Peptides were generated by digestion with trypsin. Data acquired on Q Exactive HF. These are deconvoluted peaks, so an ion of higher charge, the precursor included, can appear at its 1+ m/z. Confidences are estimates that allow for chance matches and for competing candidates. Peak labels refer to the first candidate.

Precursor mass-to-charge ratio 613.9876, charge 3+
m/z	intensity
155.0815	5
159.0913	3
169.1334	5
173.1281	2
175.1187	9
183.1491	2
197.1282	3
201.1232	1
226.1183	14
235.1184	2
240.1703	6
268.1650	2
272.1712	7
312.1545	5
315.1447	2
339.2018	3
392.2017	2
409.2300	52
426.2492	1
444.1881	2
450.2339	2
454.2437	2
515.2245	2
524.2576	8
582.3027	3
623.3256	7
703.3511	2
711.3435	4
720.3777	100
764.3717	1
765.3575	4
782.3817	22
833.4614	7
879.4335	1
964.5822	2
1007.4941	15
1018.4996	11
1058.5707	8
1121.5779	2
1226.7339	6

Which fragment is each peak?
y1	175.1187
y3	409.2300
y4	524.2576
y5	623.3256
y6	720.3777
y7	833.4614
y9	1058.5707
b2	155.0815
b3	268.1650
b4	454.2437
b5	582.3027
b6	711.3435
b7	782.3817
b8	879.4335
b9	1007.4941
y3-NH3	392.2017
y6-NH3	703.3511
b7-H2O	764.3717
b7-NH3	765.3575
a3	240.1703
a4	426.2492
int(PV-CO)	169.1334
int(PV)	197.1282
int(PQ)	226.1183
int(PH)	235.1184
int(PVD)	312.1545
int(WQ)	315.1447
int(PQL)	339.2018
int(WQE)	444.1881
int(WQEA)	515.2245
immonium W	159.0913

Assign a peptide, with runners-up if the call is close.
GPIWQEAPQLPVDPHR
Chance of being right: 99%

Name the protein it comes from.
ATP-dependent RNA helicase DHX30 (Dhx30, Q99PU8), residues 448 to 463 (shared; other genes: 1).

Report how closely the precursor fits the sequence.
Using the theoretical m/z of 613.9882, one obtains an error of -1.0 ppm.